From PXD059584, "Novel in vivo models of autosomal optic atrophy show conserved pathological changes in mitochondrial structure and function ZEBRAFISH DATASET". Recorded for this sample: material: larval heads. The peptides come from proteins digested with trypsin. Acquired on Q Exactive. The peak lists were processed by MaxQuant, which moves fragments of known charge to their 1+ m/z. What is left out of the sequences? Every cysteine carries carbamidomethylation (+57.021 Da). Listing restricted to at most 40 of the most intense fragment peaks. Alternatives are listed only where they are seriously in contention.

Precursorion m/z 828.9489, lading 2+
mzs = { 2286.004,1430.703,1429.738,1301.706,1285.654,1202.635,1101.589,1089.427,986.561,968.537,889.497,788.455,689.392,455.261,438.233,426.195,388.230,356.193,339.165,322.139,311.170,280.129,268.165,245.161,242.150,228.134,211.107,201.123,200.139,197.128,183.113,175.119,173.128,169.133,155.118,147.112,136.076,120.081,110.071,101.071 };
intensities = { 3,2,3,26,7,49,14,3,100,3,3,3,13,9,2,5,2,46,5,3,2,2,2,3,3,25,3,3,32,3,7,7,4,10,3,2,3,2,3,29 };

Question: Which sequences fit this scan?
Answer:
1. NLQVTDPTVSTLNVR (prob. 99%)

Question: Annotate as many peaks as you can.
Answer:
- y_1, 175.119
- y_3, 388.230
- y_6, 689.392
- y_7, 788.455
- y_9, 986.561
- y_10, 1101.589
- y_11, 1202.635
- y_12, 1301.706
- b_2, 228.134
- b_3, 356.193
- b_4, 455.261
- b_2-NH3, 211.107
- b_3-NH3, 339.165
- b_4-NH3, 438.233
- a_2, 200.139
- internal VT-CO, 173.128
- internal VT-H2O, 183.113
- internal VT, 201.123
- internal LQ, 242.150
- imm(Q), 101.071